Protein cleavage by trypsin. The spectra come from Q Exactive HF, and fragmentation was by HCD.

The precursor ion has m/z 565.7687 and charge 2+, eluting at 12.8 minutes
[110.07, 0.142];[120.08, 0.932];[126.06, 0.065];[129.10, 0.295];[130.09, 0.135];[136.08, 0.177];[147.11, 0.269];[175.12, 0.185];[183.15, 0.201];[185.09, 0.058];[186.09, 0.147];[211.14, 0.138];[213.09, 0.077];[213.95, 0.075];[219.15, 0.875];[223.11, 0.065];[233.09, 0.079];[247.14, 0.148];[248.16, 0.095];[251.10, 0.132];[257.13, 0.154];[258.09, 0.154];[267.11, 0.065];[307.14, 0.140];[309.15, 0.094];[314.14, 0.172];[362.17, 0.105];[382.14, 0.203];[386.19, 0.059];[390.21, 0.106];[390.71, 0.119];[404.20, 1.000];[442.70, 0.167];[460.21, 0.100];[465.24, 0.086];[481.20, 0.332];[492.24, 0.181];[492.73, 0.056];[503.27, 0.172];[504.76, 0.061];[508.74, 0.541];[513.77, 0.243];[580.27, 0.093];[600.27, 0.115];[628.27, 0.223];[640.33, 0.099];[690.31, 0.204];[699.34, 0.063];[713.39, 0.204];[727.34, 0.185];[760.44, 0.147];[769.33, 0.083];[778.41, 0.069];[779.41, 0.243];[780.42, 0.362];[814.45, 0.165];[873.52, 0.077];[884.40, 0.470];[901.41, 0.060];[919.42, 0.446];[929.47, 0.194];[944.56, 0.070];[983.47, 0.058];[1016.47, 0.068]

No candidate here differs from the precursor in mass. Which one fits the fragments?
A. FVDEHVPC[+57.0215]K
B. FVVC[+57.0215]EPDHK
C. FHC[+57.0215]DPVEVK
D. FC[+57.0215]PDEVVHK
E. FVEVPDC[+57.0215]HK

It is A, FVDEHVPC[+57.0215]K. Series b and y, matched ions: 13 for A, 6 for B, 3 for C, 3 for D and 6 for E.

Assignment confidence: confident, 99%
Fragment annotation:
mz,ion
110.07,H immonium
120.08,F immonium
129.10,y1-H2O
130.09,y1-NH3
147.11,y1
219.15,a2
247.14,b2
258.09,PC[+57.0215] internal
267.11,EH internal
307.14,y2
362.17,b3
382.14,DEH internal
386.19,y3-H2O
404.20,y3
442.70,y7++
481.20,VDEH internal
492.24,y8++
503.27,y4
628.27,b5
640.33,y5
727.34,b6
884.40,y7
983.47,y8